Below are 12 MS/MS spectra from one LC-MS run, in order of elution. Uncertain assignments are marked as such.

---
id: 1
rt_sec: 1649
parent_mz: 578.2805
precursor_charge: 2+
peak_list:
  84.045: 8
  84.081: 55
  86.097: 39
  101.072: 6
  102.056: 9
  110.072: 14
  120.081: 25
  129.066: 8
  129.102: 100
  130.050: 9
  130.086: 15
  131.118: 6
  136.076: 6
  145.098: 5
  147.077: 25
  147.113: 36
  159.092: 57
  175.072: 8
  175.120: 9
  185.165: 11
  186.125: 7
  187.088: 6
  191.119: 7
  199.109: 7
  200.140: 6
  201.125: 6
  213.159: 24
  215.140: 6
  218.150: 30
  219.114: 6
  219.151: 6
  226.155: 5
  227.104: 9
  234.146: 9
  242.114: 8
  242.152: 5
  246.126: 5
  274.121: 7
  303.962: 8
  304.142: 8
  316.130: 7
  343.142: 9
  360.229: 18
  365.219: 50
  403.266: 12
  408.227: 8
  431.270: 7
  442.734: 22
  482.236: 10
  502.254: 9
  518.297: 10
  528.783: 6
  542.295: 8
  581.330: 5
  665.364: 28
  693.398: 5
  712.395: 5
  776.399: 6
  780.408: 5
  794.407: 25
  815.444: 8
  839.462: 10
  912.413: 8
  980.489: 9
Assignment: SSWEFDGKAK isolated at M+1
Chance of being right: 99%
Competing matches: nothing close
Neutral mass: 1154.546 Da (M+1 peak)
Peak annotations: 129.102 is y1-H2O, 159.092 is imm(W), 84.081 is imm(K-NH3), 147.113 is y1, 218.150 is y2, 665.364 is y6, 147.077 is a2, 794.407 is y7, 120.081 is imm(F), 130.086 is y1-NH3, 403.266 is y4, 518.297 is y5, 482.236 is y8-NH3++, 102.056 is imm(E), 343.142 is b3-H2O, 980.489 is y8, 84.045 is imm(E-H2O), 175.072 is b2, 200.140 is y2-H2O, 776.399 is y7-H2O, 201.125 is y2-NH3

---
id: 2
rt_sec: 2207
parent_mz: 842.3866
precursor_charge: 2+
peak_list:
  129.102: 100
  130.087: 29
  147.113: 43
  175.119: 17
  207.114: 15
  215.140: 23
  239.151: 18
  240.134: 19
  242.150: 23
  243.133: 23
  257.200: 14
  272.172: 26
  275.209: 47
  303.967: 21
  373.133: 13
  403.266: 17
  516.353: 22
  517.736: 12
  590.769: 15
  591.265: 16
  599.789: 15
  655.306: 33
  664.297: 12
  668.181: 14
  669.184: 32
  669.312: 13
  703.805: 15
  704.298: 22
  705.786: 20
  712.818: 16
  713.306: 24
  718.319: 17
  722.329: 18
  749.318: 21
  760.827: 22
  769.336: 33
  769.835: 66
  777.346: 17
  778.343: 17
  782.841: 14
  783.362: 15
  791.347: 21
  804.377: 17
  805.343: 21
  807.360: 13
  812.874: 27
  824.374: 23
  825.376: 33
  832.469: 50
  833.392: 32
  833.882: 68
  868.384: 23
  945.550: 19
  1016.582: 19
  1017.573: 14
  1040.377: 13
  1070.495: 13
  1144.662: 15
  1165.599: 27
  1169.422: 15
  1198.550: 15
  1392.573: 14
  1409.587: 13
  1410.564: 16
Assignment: IEDEQALGMQLQKK with an iron(III) ion in place of three protons (+52.911 Da); the site is not settled
Chance of being right: 90%
Competing matches: nothing close
Neutral mass: 1682.759 Da
Peak annotations: 129.102 is y1-H2O, 833.882 is precursor-NH3++, 832.469 is y7, 275.209 is y2, 147.113 is y1, 769.336 is b13++, 833.392 is precursor-H2O++, 130.087 is y1-NH3, 215.140 is a2, 242.150 is int ALG, 243.133 is b2, 760.827 is b13-NH3++, 516.353 is y4, 1016.582 is y9, 945.550 is y8, 403.266 is y3, 712.818 is y12-NH3++, 1144.662 is y10, 668.181 is b5, 257.200 is y2-H2O, 1040.377 is b9

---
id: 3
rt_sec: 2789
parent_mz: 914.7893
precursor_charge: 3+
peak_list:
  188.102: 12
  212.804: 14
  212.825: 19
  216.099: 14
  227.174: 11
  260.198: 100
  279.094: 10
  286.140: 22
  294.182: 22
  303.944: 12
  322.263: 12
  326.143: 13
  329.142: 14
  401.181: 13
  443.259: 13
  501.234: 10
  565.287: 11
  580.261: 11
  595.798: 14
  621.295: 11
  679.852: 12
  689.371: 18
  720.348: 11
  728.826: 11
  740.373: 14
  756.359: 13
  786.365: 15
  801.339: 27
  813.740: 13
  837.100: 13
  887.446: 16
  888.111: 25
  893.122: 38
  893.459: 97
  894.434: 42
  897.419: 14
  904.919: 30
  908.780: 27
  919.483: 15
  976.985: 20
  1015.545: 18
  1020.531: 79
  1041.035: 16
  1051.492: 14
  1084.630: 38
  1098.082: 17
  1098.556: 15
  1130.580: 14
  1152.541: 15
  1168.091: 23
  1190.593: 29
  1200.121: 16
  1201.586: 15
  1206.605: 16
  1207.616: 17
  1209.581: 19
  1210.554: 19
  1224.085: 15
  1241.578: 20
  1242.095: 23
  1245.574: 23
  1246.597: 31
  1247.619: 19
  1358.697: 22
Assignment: NTQGM(+15.99)LKDTQLHLDDALRGQDDLK isolated at M+1
Chance of being right: 90%
Competing matches: nothing close
Neutral mass: 2741.346 Da (M+1 peak)
Peak annotations: 260.198 is y2, 893.459 is precursor-CH4SO+++ isotope, 893.122 is precursor-CH4SO+++, 1246.597 is b11, 1190.593 is y21-H2O++, 908.780 is precursor-NH3+++, 1358.697 is y12, 976.985 is y17++, 1241.578 is b22++, 1015.545 is y9, 1041.035 is y18++, 919.483 is y16++, 1130.580 is y10, 216.099 is b2, 740.373 is b13-NH3++, 401.181 is b4, 326.143 is b3-H2O, 188.102 is a2, 679.852 is y12++

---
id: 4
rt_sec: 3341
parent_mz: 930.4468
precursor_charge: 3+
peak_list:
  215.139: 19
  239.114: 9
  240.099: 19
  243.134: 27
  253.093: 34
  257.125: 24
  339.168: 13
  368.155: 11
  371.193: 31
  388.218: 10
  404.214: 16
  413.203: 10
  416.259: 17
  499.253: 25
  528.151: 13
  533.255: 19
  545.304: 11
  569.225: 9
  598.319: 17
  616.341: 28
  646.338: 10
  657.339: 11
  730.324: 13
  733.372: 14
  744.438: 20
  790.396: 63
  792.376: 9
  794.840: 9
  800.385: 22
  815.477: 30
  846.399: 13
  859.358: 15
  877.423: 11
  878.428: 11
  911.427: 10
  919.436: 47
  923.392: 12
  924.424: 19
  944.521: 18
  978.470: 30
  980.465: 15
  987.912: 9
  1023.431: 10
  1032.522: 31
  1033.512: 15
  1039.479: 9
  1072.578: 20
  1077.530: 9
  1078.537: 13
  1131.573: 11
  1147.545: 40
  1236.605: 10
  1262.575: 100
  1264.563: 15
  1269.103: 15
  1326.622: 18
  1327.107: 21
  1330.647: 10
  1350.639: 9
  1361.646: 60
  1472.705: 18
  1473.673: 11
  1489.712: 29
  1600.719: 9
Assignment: HDC(+57.02)DLLREQYEEEKEAKAELQR
Chance of being right: 75%
Competing matches: nothing close
Neutral mass: 2788.319 Da
Peak annotations: 253.093 is b2, 371.193 is int ELQ, 815.477 is y7, 616.341 is y5, 744.438 is y6, 924.424 is precursor-H2O+++, 944.521 is y8, 1326.622 is y21++, 416.259 is y3, 859.358 is b13++, 1269.103 is y20++, 528.151 is b4, 730.324 is b11++, 923.392 is b14++, 657.339 is y11-NH3++, 545.304 is y4, 1131.573 is y18++, 1023.431 is b16++, 987.912 is b15++, 794.840 is b12++, 1039.479 is b8

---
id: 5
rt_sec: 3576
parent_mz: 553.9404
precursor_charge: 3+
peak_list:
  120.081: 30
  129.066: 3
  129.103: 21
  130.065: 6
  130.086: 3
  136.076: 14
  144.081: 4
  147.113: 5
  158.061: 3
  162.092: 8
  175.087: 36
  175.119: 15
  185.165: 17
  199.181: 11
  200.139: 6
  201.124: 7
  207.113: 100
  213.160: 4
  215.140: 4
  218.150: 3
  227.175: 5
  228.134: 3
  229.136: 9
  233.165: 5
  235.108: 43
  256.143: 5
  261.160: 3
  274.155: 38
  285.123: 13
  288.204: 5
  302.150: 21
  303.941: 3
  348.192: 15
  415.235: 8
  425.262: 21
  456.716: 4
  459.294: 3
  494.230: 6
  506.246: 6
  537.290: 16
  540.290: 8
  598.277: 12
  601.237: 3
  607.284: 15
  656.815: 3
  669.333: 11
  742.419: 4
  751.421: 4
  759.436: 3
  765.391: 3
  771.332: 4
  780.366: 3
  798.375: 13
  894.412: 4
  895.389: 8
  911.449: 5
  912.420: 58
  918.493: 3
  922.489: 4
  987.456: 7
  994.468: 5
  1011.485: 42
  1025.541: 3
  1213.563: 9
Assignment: no reliable match
Neutral mass: 1658.799 Da

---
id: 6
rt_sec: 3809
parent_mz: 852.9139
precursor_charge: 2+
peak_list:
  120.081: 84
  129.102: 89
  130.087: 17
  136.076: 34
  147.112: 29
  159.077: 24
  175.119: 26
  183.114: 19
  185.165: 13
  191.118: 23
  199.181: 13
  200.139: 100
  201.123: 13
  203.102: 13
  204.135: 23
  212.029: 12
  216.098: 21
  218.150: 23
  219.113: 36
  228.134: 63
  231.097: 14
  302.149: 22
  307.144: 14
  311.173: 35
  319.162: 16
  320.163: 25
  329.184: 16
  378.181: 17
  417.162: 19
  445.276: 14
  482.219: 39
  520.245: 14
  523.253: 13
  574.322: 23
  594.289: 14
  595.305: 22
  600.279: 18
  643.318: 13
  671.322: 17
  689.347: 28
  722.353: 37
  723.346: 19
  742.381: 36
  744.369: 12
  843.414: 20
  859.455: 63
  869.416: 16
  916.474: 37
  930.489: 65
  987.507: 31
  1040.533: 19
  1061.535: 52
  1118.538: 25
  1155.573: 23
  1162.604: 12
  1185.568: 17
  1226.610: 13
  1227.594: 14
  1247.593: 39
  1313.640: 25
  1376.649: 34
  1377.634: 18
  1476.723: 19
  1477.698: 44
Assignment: NLTEE(+57.02)MAGLDENIAK
Chance of being right: 60%
Competing matches: NLTEEM(+57.02)AGLDENIAK 10%
Positional isomers that this scan does not fully resolve.
Neutral mass: 1703.813 Da
Peak annotations (first sequence): 200.139 is a2, 129.102 is y1-H2O, 930.489 is y9, 228.134 is b2, 859.455 is y8, 1061.535 is y10, 1477.698 is y13, 1247.593 is y11, 311.173 is b3-H2O, 1376.649 is y12, 147.112 is y1, 689.347 is y6, 574.322 is y5, 218.150 is y2, 417.162 is int TEE(+57.02), 130.087 is y1-NH3, 329.184 is b3, 445.276 is y4, 201.123 is y2-NH3

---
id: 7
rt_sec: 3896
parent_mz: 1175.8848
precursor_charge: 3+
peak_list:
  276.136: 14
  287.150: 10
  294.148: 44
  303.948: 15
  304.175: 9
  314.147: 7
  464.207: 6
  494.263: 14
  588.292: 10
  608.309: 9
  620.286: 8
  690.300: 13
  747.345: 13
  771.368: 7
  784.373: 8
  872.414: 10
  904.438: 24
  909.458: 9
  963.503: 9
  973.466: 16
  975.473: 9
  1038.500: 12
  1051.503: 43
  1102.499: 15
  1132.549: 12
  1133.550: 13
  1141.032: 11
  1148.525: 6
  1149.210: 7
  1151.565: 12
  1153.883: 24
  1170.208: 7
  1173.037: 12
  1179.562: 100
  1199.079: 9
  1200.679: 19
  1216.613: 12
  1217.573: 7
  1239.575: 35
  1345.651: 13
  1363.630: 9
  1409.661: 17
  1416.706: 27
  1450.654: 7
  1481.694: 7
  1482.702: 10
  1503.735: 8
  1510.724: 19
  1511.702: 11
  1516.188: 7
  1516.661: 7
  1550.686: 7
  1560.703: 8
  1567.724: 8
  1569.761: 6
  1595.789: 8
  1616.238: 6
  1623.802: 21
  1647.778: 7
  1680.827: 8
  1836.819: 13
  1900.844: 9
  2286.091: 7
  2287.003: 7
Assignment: M(+15.99)NEWAPRAPPEFVRDVMGSSAGAGSGEFHVYR isolated at M+2
Chance of being right: 40%
Competing matches: MNEWAPRAPPEFVRDVM(+15.99)GSSAGAGSGEFHVYR isolated at M+2 10%; MNEW(+15.99)APRAPPEFVRDVMGSSAGAGSGEFHVYR isolated at M+2 5%
Positional isomers that this scan does not fully resolve.
Neutral mass: 3524.633 Da (M+2 peak)
Peak annotations (first sequence): 1179.562 is y11, 1051.503 is y9, 1153.883 is precursor-CH4SO+++, 1482.702 is y15 isotope, 771.368 is b13++, 1481.694 is y15

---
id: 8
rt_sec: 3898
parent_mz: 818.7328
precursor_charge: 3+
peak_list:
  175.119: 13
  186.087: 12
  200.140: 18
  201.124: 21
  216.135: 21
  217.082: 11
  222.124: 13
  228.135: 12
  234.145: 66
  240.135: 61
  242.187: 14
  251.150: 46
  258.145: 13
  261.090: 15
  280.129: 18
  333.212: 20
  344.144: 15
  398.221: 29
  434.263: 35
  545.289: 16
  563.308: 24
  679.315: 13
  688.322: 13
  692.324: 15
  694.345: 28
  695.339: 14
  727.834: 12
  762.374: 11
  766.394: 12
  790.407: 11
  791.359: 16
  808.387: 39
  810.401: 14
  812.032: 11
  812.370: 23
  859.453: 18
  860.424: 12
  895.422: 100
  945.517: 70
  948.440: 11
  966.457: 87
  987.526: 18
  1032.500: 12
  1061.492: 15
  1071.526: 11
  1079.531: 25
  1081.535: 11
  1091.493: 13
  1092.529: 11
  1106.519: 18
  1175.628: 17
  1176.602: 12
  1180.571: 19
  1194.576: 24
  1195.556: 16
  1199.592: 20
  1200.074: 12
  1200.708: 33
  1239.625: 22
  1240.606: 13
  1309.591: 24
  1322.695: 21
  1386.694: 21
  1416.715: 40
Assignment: EKSELK(+57.02)MEIDDLASNMETVSK
Chance of being right: 50%
Competing matches: EKSELKM(+57.02)EIDDLASNMETVSK 10%; EKSE(+57.02)LKMEIDDLASNMETVSK 5%; EKSELKME(+57.02)IDDLASNMETVSK 5%
Positional isomers that this scan does not fully resolve.
Neutral mass: 2453.177 Da
Peak annotations (first sequence): 895.422 is y8, 966.457 is y9, 234.145 is y2, 240.135 is b2-H2O, 808.387 is y7, 434.263 is y4, 694.345 is y6, 1079.531 is y10, 1194.576 is y11, 563.308 is y5, 1309.591 is y12, 216.135 is y2-H2O, 201.124 is int TV, 333.212 is y3, 545.289 is y5-H2O, 791.359 is y7-NH3, 344.144 is int IDD, 1061.492 is b18++, 261.090 is int ME, 258.145 is b2, 688.322 is b11++, 679.315 is b11-H2O++, 1032.500 is b8, 217.082 is int SE, 948.440 is y9-H2O

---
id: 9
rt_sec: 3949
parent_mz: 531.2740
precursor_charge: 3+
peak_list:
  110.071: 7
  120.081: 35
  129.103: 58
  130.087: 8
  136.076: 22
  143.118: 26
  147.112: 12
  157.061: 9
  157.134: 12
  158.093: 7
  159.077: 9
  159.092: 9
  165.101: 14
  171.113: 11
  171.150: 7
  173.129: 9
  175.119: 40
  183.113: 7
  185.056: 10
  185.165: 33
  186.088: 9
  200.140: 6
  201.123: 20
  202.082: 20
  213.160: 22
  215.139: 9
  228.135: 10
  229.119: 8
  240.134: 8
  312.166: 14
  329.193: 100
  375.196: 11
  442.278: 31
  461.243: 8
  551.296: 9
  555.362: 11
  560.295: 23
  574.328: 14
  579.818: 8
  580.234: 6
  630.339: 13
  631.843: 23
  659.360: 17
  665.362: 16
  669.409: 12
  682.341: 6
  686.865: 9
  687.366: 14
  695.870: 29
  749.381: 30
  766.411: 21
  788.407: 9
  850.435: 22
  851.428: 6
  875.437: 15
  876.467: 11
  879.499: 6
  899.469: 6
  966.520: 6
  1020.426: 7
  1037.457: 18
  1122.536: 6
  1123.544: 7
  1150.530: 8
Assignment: SNQDLITENLLPGR with a sodium ion in place of a proton (+21.982 Da) (unlocalised)
Chance of being right: 90%
Competing matches: nothing close
Neutral mass: 1590.800 Da
Peak annotations: 329.193 is y3, 175.119 is y1, 442.278 is y4, 695.870 is y12++, 631.843 is y11++, 202.082 is b2, 1037.457 is b9, 574.328 is y10++, 165.101 is y3++, 687.366 is y12-H2O++ isotope, 312.166 is y3-NH3, 669.409 is y6, 555.362 is y5, 185.056 is b2-NH3, 686.865 is y12-H2O++, 1150.530 is b10, 461.243 is y8++, 1020.426 is b9-NH3, 1123.544 is a10 isotope, 158.093 is y1-NH3, 1122.536 is a10

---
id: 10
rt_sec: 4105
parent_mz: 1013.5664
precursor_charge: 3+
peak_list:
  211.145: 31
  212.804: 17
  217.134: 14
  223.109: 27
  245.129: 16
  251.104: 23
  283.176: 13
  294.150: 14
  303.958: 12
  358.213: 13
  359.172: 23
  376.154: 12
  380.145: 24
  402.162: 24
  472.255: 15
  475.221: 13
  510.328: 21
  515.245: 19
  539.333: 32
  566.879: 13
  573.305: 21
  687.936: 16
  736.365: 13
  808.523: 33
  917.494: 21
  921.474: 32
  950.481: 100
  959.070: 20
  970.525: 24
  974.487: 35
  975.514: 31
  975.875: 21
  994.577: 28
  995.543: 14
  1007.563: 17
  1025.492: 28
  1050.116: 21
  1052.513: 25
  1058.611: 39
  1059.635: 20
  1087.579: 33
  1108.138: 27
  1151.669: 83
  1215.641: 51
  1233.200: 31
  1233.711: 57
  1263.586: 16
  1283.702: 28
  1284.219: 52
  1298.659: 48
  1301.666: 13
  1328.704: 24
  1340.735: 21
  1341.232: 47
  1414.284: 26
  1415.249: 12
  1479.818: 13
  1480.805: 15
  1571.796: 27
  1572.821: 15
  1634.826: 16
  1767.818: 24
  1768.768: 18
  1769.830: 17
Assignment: LPFNTYSVQAGEDLKIEIPVIGRPRPK isolated at M+1
Chance of being right: 99%
Competing matches: nothing close
Neutral mass: 3037.677 Da (M+1 peak)
Peak annotations: 1151.669 is y21++, 1233.711 is y22++ isotope, 1341.232 is y24++ isotope, 1058.611 is y19++, 808.523 is y14++, 211.145 is b2, 1233.200 is y22++, 994.577 is y18++, 1283.702 is y23++, 1108.138 is y20++, 1414.284 is y25++, 359.172 is int PFN, 1050.116 is y19-NH3++, 1340.735 is y24++, 510.328 is y9++, 573.305 is b5, 959.070 is y17++, 1007.563 is precursor-NH3+++, 687.936 is y12++, 472.255 is b4, 358.213 is b3, 736.365 is b6, 566.879 is y10++

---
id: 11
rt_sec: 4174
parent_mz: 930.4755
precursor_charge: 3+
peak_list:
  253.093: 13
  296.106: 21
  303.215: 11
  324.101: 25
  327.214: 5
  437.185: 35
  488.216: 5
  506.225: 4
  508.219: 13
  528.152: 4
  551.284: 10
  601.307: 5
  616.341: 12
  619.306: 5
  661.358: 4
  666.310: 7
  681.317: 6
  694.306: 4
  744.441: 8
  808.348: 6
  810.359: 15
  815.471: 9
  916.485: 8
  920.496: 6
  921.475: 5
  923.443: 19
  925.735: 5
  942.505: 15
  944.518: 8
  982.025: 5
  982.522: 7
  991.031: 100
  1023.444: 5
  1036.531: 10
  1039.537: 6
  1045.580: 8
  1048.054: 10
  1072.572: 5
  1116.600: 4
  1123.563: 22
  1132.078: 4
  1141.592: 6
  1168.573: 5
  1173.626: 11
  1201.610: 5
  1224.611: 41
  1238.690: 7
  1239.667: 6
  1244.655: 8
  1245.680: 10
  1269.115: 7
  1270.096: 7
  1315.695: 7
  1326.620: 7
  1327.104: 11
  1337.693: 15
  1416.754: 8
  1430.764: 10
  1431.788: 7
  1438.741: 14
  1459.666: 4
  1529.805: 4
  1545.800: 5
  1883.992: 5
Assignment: C(+57.02)YLAWNPPLQDGGASISHYIIEKR isolated at M+1
Chance of being right: 90%
Competing matches: nothing close
Neutral mass: 2788.405 Da (M+1 peak)
Peak annotations: 991.031 is y18++, 437.185 is b3, 324.101 is b2, 296.106 is a2, 942.505 is y17++, 508.219 is b4, 303.215 is y2, 1245.680 is y10, 1430.764 is y13, 1048.054 is y19++, 551.284 is int PPLQD, 1045.580 is y8, 982.522 is y18-NH3++, 666.310 is a5, 1039.537 is y19-NH3++, 808.348 is b6, 982.025 is y18-H2O++, 1545.800 is y14, 1883.992 is y17, 694.306 is b5, 1132.078 is y20-H2O++

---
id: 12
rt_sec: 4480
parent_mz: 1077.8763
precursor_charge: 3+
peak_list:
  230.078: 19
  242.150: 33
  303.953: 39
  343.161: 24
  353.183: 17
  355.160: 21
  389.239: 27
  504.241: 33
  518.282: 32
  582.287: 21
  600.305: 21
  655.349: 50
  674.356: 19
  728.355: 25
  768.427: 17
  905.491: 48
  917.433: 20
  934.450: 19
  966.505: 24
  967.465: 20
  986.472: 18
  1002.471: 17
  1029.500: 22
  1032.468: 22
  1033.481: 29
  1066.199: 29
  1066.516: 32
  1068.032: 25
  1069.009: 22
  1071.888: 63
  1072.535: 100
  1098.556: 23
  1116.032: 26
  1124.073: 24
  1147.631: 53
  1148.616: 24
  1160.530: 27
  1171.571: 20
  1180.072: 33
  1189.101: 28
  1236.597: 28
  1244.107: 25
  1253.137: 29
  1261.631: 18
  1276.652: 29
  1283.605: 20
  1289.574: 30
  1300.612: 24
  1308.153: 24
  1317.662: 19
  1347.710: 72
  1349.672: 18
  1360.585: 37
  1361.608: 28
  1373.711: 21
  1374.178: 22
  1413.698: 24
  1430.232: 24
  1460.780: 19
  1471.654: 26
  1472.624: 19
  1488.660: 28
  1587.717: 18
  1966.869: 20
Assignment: EN(+0.98)KNLQQEISDLTEQIAEGGKHIHELEK
Chance of being right: 95%
Competing matches: nothing close
Precursor mass error: +0.5 ppm
Neutral mass: 3230.607 Da
Peak annotations: 1347.710 is y12, 1071.888 is precursor-H2O+++, 1147.631 is y10, 655.349 is y5, 905.491 is y7, 1180.072 is y21-NH3++, 242.150 is int LQ, 518.282 is y4, 1276.652 is y11, 389.239 is y3, 728.355 is b6, 1244.107 is y22-NH3++, 1124.073 is y20++, 1430.232 is y25++, 1308.153 is y23-NH3++, 1413.698 is b12, 1300.612 is b11, 966.505 is y17++, 1098.556 is b9, 600.305 is b5, 582.287 is b5-H2O, 355.160 is b3-H2O, 967.465 is b8-H2O, 1460.780 is y13, 674.356 is y12++, 934.450 is b16-NH3++, 768.427 is y6

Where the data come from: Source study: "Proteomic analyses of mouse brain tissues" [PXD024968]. The sample analysed here came from Mus musculus. Proteins were subjected to digestion with trypsin. Acquired on Q Exactive HF with HCD.